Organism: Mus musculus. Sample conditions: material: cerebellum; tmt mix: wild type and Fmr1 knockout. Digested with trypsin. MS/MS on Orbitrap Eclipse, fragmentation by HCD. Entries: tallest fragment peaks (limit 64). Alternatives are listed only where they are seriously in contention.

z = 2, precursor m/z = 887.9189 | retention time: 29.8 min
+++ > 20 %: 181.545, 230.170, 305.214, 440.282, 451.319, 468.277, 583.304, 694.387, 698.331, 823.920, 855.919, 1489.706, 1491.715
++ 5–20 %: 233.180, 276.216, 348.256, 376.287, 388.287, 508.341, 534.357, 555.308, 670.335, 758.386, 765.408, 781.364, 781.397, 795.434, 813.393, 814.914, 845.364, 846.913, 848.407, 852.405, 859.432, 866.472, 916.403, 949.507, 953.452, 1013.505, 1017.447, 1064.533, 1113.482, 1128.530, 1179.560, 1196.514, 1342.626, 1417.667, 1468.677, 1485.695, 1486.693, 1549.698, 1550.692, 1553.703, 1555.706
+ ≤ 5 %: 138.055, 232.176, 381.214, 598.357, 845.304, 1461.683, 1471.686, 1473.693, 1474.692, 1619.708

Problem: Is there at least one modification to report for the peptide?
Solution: Yes (a TMTpro tag on the N-terminus, oxidation on M4, carbamidomethylation on C7, oxidation on M8 and a TMTpro tag on K9).

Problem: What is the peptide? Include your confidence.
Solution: (+304.21)-YDDM(+15.99)ATC(+57.02)M(+15.99)K(+304.21)
ID confidence: confident

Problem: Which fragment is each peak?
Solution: 451.319 y1, 598.357 y2, 758.386 y3, 859.432 y4, 468.277 b1, 583.304 b2, 698.331 b3, 845.364 b4, 916.403 b5, 1017.447 b6, 534.357 y2-CH4SO, 694.387 y3-CH4SO, 795.434 y4-CH4SO, 866.472 y5-CH4SO, 1013.505 y6-CH4SO, 1128.530 y7-CH4SO, 781.364 b4-CH4SO, 852.405 b5-CH4SO, 953.452 b6-CH4SO, 1113.482 b7-CH4SO, 440.282 a1, 555.308 a2, 670.335 a3, 855.919 parent-CH4SO^2, 305.214 intact tag

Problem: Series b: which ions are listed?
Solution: b1, b2, b3, b4, b5 and b6.